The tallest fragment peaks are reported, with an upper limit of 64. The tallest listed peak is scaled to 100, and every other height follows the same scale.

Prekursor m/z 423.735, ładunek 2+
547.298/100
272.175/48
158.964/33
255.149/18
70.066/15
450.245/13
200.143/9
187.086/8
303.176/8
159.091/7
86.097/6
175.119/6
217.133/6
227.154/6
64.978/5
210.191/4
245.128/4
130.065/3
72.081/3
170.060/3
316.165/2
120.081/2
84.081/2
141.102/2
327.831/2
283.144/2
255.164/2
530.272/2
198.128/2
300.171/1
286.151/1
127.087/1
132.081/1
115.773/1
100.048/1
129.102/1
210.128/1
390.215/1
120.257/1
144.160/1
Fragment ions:
ion	m/z
y1+	175.12
y3+	303.18
y4+	450.25
y5+	547.30
b2+	300.17
y3-NH3+	286.15
y5-NH3+	530.27
a2+	272.18
internal PF-CO	217.13
internal PF	245.13
internal PFA	316.17
imm. P	70.07
imm. L/I	86.10
imm. F	120.08
imm. W	159.09
Possible sequences:
  WIPFAGR 99%
Matched intensity: 66%; Bonds covered: 4 of 6; Protein match: Uncharacterized protein (NVIE_018840, A0A060HLP2); Protein's organism: Nitrososphaera viennensis; Neutral mass: 845.455 Da; Stretches of unproven order: W1-I2, A5-G6

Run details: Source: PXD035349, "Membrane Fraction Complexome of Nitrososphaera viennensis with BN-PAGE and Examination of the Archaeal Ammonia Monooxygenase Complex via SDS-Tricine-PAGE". The specimen is from Nitrososphaera viennensis EN76. Sample details: strain: EN76; material: membrane fraction; medium: freshwater medium with ammonium chloride and pyruvate; setting: continuous bioreactor culture; extract: n-dodecyl-beta-D-maltoside solubilised membrane proteins, gel bands. The protein sample was treated with trypsin for digestion. MS instrument: Q Exactive HF. Charge deconvolution was applied to those fragments whose charge was readable.